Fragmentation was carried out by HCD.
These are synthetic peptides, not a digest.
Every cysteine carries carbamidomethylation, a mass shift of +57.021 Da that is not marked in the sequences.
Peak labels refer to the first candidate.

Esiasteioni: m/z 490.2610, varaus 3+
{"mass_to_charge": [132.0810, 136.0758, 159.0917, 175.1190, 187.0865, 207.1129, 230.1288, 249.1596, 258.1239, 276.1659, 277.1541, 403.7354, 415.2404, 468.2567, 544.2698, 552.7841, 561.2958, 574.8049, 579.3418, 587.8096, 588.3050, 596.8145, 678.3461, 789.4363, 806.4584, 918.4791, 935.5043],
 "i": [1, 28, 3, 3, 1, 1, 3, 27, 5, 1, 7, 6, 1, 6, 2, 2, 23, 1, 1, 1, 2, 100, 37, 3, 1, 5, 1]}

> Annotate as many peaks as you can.
mz,ion
175.1190,y1 +R
276.1659,y2 +T
579.3418,y4 +FR
806.4584,y6 +NI
403.7354,y6²⁺
935.5043,y7 +E
468.2567,y7²⁺
561.2958,y8²⁺ +W
596.8145,y9²⁺ +A
678.3461,y10²⁺ +Y
277.1541,b2 +LY
415.2404,y3-NH3
789.4363,y6-NH3
918.4791,y7-NH3
552.7841,y8-NH3²⁺
587.8096,y9-H2O²⁺
588.3050,b9-H2O²⁺
249.1596,a2
230.1288,AW-CO internal
258.1239,AW internal
136.0758,Y immonium
159.0917,W immonium

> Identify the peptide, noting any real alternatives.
{"LYAWENIFRTR": 0.99}

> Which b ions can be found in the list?
b2.

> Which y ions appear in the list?
y1, y2, y4, y6, y7, y8, y9 and y10.